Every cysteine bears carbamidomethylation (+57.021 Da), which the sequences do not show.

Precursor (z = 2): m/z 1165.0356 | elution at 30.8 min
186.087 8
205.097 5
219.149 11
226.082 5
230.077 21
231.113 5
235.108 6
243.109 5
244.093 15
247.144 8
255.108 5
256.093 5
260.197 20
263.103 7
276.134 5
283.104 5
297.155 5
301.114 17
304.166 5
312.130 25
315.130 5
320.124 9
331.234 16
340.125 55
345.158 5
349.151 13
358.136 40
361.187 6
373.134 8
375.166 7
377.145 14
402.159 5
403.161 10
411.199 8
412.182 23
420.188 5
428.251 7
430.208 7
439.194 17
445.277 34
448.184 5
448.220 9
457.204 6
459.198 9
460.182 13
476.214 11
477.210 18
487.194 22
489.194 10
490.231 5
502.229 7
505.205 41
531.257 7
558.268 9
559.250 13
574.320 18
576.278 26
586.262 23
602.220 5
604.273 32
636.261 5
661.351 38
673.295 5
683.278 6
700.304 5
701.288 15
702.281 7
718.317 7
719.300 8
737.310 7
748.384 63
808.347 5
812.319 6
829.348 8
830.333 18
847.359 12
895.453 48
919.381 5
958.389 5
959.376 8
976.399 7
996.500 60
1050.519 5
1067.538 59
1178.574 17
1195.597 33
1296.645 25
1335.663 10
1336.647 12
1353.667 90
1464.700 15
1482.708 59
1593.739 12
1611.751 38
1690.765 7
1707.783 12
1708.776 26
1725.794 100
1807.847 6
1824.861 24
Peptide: GAGGDFVNEEGTQATFSSENALK (prob. 0.99)
Modified residues: none; Formula: C98H149N27O39; Calculated mass: 2328.0506 Da; Precursor error: +2.6 ppm; Share of listed intensity explained: 82%; Cleavages seen: 19 of 22; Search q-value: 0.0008; Precursor neutral mass: 2328.057 Da
Assignments: y16 = 1725.79, y13 = 1353.67, y7 = 748.38, y9 = 996.50, y14 = 1482.71, y10 = 1067.54, b5-H2O = 340.13, y8 = 895.45, b6 = 505.21, b5 = 358.14, y6 = 661.35, y15 = 1611.75, y4 = 445.28, y11 = 1195.60, b7 = 604.27, a7 = 576.28, y16-NH3 = 1708.78, y12 = 1296.65, y17 = 1824.86, b7-H2O = 586.26, b6-H2O = 487.19, int GGD = 230.08, y2 = 260.20, a6 = 477.21, y5 = 574.32, b9-NH3 = 830.33, y11-NH3 = 1178.57, int AGGD = 301.11, y3 = 331.23, y14-H2O = 1464.70, b8-NH3 = 701.29, int NE = 244.09, int GGDF = 377.15, y13-NH3 = 1336.65, y16-H2O = 1707.78, y15-H2O = 1593.74, b9 = 847.36, int DFVN = 476.21, int FV-CO = 219.15, y13-H2O = 1335.66, int GDF = 320.12, int QATF = 448.22, b3 = 186.09, int NEE = 373.13, b9-H2O = 829.35, int FV = 247.14, b10-NH3 = 959.38, b10 = 976.40, int DF = 263.10, b8 = 718.32, y4-NH3 = 428.25, int FS = 235.11, int FVN = 361.19, y17-NH3 = 1807.85, b4 = 243.11, int FVNE = 490.23, b10-H2O = 958.39, int NE-H2O = 226.08, b8-H2O = 700.30, int ENA = 315.13, y10-NH3 = 1050.52

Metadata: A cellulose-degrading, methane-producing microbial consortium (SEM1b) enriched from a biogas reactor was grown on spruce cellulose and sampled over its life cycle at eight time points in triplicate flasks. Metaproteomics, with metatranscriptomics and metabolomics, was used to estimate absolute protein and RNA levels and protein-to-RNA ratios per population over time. Conditions of this sample: organism: SEM1b microbial consortium (Ruminiclostridium thermocellum, Coprothermobacter proteolyticus, Methanothermobacter thermautotrophicus and others); material: cells from culture; medium: spruce cellulose medium; time: 38 h. Digestion enzyme: trypsin. Tandem mass spectra were obtained on Q Exactive by means of HCD fragmentation.